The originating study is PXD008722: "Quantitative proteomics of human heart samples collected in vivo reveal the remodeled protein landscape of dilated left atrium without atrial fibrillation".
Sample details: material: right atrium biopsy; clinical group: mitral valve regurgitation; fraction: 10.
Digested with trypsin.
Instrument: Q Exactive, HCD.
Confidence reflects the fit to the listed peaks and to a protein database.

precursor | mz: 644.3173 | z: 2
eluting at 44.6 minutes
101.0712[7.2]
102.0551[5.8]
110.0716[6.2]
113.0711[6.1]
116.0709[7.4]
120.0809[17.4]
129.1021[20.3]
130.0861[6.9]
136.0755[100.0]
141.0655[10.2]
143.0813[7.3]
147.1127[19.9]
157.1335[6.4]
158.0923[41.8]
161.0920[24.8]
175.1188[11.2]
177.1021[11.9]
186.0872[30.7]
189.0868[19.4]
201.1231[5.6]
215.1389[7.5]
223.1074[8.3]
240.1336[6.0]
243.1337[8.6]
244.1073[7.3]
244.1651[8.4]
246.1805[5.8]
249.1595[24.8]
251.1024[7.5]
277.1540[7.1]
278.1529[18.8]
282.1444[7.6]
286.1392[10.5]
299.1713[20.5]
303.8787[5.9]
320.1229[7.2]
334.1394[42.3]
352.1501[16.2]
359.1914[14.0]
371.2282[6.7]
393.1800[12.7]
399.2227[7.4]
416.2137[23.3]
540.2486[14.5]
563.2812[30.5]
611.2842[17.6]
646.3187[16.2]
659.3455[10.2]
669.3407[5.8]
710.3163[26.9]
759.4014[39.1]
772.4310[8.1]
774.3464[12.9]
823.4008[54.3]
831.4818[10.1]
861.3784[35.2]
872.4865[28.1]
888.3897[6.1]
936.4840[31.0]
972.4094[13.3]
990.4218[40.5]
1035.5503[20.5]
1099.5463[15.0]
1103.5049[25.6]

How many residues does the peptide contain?
Residue count: 11.

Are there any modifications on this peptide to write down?
Yes, this peptide has oxidation on M6.

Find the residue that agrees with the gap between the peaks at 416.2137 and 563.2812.
The gap comes to 147.0675. The residue that fits is phenylalanine (F), residue mass 147.0684.

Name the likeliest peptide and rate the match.
TSYIIM[Oxidation]FGPDK (0.99)

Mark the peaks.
{"immonium F": 120.0809, "y1-H2O": 129.1021, "y1-NH3": 130.0861, "immonium Y": 136.0755, "y1": 147.1127, "a2": 161.0920, "b2": 189.0868, "SY-CO internal": 223.1074, "YI-CO internal": 249.1595, "SY internal": 251.1024, "YI internal": 277.1540, "y5^2+": 282.1444, "b3-H2O": 334.1394, "b3": 352.1501, "y3": 359.1914, "y4": 416.2137, "y5": 563.2812, "y6-CH4SO": 646.3187, "y6": 710.3163, "y7-CH4SO": 759.4014, "y7": 823.4008, "y8-CH4SO": 872.4865, "y8": 936.4840, "y9-CH4SO": 1035.5503, "y9": 1099.5463}

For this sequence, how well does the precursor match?
Referenced to the computed m/z of 644.3181, the error is -1.3 ppm.

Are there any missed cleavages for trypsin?
No, none.